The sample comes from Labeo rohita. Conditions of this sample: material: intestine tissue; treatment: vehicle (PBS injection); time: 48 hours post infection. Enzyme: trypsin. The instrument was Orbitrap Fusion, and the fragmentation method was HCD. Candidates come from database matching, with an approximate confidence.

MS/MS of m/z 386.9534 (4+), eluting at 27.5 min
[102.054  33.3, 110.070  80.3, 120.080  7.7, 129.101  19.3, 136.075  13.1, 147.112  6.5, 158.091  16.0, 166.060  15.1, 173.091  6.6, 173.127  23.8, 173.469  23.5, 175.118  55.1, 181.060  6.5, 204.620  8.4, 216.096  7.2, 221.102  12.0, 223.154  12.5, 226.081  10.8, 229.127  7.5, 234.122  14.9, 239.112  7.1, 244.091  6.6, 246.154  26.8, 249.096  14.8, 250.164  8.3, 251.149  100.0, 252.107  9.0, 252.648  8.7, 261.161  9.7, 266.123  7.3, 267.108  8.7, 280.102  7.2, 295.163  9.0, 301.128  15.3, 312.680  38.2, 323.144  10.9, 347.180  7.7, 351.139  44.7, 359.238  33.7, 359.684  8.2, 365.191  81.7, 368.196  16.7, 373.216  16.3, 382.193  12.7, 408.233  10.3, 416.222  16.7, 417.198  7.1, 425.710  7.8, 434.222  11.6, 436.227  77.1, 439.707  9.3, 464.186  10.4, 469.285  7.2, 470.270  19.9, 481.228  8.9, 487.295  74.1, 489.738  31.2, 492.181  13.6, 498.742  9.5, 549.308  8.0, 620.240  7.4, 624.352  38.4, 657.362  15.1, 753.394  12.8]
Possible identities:
  LHNALENEHQLAR 99%
Mods: none | Error: -0.7 ppm | Share of listed intensity explained: 70% | Cleavages seen: 11 of 12 | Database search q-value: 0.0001 | Protein's organism: Labeo rohita | Neutral mass: 1543.784 Da | Order not fixed by the main ion series: L1-H2
Fragment matches:
102.054  E immonium
110.070  H immonium
158.091  y1-NH3
175.118  y1
216.096  int(EN-CO)
223.154  a2
226.081  int(EN-H2O)
229.127  y2-NH3
239.112  int(EH-CO)
244.091  int(EN)
246.154  y2
249.096  int(EH-H2O)
251.149  b2
252.107  int(HN)
266.123  int(HQ)
267.108  int(EH)
312.680  y5 2+
323.144  int(HNA)
347.180  b3-H2O
359.238  y3
365.191  b3
368.196  y6-H2O 2+
408.233  a4
425.710  y7-NH3 2+
434.222  y7 2+
436.227  b4
469.285  y4-H2O
470.270  y4-NH3
487.295  y4
489.738  y8-H2O 2+
498.742  y8 2+
549.308  b5
624.352  y5
753.394  y6